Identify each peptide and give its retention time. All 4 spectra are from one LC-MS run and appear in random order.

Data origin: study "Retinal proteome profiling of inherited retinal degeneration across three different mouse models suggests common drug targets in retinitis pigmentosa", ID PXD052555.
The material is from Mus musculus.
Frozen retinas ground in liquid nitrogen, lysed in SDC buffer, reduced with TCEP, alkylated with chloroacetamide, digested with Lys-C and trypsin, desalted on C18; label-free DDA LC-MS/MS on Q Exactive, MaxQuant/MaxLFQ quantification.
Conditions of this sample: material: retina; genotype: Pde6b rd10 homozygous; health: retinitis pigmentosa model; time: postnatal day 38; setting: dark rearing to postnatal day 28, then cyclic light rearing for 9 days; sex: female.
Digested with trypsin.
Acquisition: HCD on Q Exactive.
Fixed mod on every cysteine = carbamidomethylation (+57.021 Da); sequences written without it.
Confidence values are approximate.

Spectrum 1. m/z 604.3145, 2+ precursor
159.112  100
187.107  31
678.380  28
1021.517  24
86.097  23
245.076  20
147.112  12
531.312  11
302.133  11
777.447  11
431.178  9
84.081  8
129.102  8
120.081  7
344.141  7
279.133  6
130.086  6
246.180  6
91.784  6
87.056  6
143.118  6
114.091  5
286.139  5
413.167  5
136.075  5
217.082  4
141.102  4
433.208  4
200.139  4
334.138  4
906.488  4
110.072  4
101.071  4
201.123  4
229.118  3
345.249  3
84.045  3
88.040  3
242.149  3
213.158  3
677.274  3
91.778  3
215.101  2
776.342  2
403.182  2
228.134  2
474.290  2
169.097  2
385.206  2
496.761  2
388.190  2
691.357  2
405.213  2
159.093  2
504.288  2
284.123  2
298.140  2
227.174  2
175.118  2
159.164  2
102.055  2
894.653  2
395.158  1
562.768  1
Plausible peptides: {"SVDEVFGEVVK": "almost certain, 99%"}
Peak identities: {"imm. E-H2O": 84.05, "imm. K-NH3": 84.08, "imm. D": 88.04, "imm. E": 102.06, "imm. F": 120.08, "y1-H2O": 129.10, "y1-NH3": 130.09, "y1": 147.11, "a2": 159.11, "b2-H2O": 169.10, "b2": 187.11, "internal EV-CO": 201.12, "internal VD": 215.10, "internal DE-CO": 217.08, "internal EV": 229.12, "internal DE": 245.08, "y2": 246.18, "b3-H2O": 284.12, "internal GEV": 286.14, "b3": 302.13, "internal FGE": 334.14, "internal VDE": 344.14, "y3": 345.25, "internal GEVV": 385.21, "a4": 403.18, "b4-H2O": 413.17, "b4": 431.18, "internal EVFG": 433.21, "y4": 474.29, "y5": 531.31, "y6": 678.38, "y7": 777.45, "y8": 906.49, "y9": 1021.52}
Eluted at 85.9 min

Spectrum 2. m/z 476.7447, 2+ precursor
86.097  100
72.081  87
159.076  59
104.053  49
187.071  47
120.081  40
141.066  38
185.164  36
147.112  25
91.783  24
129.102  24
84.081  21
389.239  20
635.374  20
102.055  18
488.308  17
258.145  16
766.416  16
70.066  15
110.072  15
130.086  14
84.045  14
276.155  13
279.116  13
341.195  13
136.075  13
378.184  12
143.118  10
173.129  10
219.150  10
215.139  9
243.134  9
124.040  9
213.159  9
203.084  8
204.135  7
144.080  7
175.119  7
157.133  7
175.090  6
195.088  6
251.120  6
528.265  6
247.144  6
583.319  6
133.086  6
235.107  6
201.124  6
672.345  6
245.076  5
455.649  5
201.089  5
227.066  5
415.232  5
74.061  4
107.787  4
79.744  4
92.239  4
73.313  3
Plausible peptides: {"GEMFVLEK": "almost certain, 99%"}
Peak identities: {"imm. V": 72.08, "imm. E-H2O": 84.05, "imm. K-NH3": 84.08, "imm. L/I": 86.10, "imm. E": 102.06, "imm. M": 104.05, "imm. F": 120.08, "y1-H2O": 129.10, "y1-NH3": 130.09, "y1": 147.11, "a2": 159.08, "internal VL-CO": 185.16, "b2": 187.07, "internal VL": 213.16, "internal LE-CO": 215.14, "internal FV-CO": 219.15, "internal LE": 243.13, "internal FV": 247.14, "internal MF-CO": 251.12, "y2-H2O": 258.15, "y2": 276.16, "internal MF": 279.12, "internal MFV": 378.18, "y3": 389.24, "y4": 488.31, "y5": 635.37, "y6": 766.42}
Eluted at 73.3 min

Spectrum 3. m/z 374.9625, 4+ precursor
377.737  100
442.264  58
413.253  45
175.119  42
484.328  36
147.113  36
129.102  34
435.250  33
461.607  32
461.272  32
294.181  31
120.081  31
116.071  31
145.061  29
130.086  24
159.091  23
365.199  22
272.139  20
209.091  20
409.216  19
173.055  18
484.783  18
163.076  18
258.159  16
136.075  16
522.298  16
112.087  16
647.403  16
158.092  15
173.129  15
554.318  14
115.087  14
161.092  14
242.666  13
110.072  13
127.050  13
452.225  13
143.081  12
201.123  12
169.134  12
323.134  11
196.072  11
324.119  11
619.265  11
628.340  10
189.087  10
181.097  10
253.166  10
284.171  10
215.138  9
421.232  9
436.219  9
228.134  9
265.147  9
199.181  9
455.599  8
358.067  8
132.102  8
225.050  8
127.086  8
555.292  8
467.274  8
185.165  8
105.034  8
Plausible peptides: {"DGSLRVDGGRPVLR": "almost certain, 99%"}
Peak identities: {"imm. R-NH3": 112.09, "a2": 145.06, "y1-NH3": 158.09, "b2": 173.06, "y1": 175.12, "y4++": 242.67, "y7++": 377.74, "y11+++": 413.25, "y8++": 435.25, "y12+++": 442.26, "y13+++": 461.27, "y13+++ isotope": 461.61, "y4": 484.33, "y9++": 484.78, "y10-NH3++": 554.32, "b6": 628.34}
Eluted at 47.9 min

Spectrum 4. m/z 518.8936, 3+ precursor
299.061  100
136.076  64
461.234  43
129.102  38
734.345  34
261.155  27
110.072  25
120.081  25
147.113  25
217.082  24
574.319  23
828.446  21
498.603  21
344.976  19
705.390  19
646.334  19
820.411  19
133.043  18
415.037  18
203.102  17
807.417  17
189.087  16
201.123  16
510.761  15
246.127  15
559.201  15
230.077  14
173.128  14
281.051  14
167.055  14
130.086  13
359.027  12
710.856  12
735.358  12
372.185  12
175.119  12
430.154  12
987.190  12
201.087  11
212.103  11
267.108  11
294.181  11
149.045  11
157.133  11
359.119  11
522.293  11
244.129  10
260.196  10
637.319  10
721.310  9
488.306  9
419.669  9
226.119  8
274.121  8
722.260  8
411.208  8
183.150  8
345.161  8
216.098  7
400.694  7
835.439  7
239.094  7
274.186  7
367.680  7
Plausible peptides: {"NDEAEYVCIAENK": "highly likely, 90%"}
Peak identities: {"y1-H2O": 129.10, "y1-NH3": 130.09, "imm. C(cam)": 133.04, "imm. Y": 136.08, "y1": 147.11, "b2": 230.08, "y2-NH3": 244.13, "y2": 261.16, "internal CIA": 345.16, "b3": 359.12, "y6++": 367.68, "y3-H2O": 372.19, "b4": 430.15, "y4": 461.23, "b5": 559.20, "y5": 574.32, "b6": 722.26, "y6": 734.35}
Eluted at 66.2 min